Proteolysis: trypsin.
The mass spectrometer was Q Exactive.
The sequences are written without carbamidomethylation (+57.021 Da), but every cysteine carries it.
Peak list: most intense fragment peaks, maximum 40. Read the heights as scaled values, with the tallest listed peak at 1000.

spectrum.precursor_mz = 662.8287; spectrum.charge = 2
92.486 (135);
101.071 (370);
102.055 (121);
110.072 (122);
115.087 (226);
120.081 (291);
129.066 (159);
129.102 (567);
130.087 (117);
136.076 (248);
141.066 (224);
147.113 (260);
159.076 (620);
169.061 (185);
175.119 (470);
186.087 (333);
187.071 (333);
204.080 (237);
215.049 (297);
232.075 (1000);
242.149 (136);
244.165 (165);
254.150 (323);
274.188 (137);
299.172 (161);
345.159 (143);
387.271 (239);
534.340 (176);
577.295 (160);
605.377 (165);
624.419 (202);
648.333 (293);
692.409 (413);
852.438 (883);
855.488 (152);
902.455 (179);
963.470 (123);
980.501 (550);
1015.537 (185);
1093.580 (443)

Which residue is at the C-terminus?
R = arginine.

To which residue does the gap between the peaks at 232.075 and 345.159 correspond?
gap=113.084; residue=leucine or isoleucine (L/I); residue mass=113.084

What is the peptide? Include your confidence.
1. ACLQCSAFLVR (99%)

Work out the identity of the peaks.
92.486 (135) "unassigned";
101.071 (370) "Q immonium";
102.055 (121) "unassigned";
110.072 (122) "unassigned";
115.087 (226) "unassigned";
120.081 (291) "F immonium";
129.066 (159) "unassigned";
129.102 (567) "unassigned";
130.087 (117) "unassigned";
136.076 (248) "unassigned";
141.066 (224) "internal-SA-H2O";
147.113 (260) "unassigned";
159.076 (620) "internal-SA";
169.061 (185) "unassigned";
175.119 (470) "y1";
186.087 (333) "unassigned";
187.071 (333) "unassigned";
204.080 (237) "a2";
215.049 (297) "unassigned";
232.075 (1000) "b2";
242.149 (136) "internal-LQ";
244.165 (165) "unassigned";
254.150 (323) "unassigned";
274.188 (137) "y2";
299.172 (161) "unassigned";
345.159 (143) "b3";
387.271 (239) "y3";
534.340 (176) "y4";
577.295 (160) "unassigned";
605.377 (165) "y5";
624.419 (202) "unassigned";
648.333 (293) "unassigned";
692.409 (413) "y6";
852.438 (883) "y7";
855.488 (152) "unassigned";
902.455 (179) "unassigned";
963.470 (123) "y8-NH3";
980.501 (550) "y8";
1015.537 (185) "unassigned";
1093.580 (443) "y9"

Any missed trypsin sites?
Missed cleavages: none.

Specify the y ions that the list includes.
y1, y2, y3, y4, y5, y6, y7, y8 and y9.

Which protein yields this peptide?
Glutamate decarboxylase like 1 (LOC127367357, A0A8C4ETV1), residues 318 to 328.